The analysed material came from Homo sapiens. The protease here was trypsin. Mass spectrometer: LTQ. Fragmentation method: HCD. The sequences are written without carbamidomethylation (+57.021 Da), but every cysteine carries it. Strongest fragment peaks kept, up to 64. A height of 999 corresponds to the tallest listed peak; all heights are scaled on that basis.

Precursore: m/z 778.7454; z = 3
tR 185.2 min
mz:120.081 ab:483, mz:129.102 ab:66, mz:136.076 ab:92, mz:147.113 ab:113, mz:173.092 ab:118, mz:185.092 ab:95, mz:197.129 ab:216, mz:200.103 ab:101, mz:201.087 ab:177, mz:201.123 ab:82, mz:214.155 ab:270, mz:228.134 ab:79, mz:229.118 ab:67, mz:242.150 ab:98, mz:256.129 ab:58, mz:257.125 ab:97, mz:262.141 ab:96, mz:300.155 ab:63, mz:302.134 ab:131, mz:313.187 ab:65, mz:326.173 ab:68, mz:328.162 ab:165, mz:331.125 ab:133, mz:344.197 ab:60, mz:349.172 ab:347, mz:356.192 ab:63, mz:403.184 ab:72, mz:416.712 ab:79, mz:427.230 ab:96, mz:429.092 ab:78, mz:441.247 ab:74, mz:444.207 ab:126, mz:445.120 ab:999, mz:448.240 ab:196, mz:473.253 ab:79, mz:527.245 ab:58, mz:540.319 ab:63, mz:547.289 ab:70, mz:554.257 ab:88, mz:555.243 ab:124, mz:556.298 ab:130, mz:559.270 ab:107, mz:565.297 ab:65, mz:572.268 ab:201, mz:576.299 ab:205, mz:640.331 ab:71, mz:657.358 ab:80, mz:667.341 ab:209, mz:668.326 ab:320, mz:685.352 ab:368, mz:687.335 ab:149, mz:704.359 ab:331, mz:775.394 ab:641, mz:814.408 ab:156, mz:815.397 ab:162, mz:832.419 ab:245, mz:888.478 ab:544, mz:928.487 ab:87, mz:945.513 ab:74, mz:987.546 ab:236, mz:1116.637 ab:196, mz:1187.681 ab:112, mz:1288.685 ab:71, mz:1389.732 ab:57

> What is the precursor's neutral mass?
2333.214 Da [(m/z − 1.00728) × 3].

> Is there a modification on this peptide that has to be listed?
No.

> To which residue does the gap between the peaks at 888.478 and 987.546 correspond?
For a gap of 99.068, the match is valine (V), with residue mass 99.068.

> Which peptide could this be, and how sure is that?
QITDNIFLTTAEVIAQQVSDK (almost certain)

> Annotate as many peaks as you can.
147.113: y1+; 262.141: y2+; 349.172: y3+; 448.240: y4+; 576.299: y5+; 704.359: y6+; 775.394: y7+; 888.478: y8+; 987.546: y9+; 1288.685: y12+; 1389.732: y13+; 242.150: b2+; 572.268: b5+; 685.352: b6+; 832.419: b7+; 945.513: b8+; 129.102: y1-H2O+; 559.270: y5-NH3+; 687.335: y6-NH3+; 326.173: b3-NH3+; 554.257: b5-H2O+; 555.243: b5-NH3+; 667.341: b6-H2O+; 668.326: b6-NH3+; 814.408: b7-H2O+; 815.397: b7-NH3+; 928.487: b8-NH3+; 214.155: a2+; 657.358: a6+; 173.092: internal-TA; 200.103: internal-AQ; 201.087: internal-AE; 201.123: internal-EV-CO; 228.134: internal-NI; 229.118: internal-EV; 257.125: internal-QQ; 300.155: internal-AEV; 302.134: internal-TAE; 313.187: internal-IAQ; 328.162: internal-AQQ; 331.125: internal-TDN; 356.192: internal-QQV; 403.184: internal-TTAE; 427.230: internal-AQQV; 441.247: internal-IAQQ; 444.207: internal-ITDN; 120.081: immonium F

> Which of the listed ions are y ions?
y1, y2, y3, y4, y5, y6, y7, y8, y9, y12 and y13.

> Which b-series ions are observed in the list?
b2, b5, b6, b7 and b8.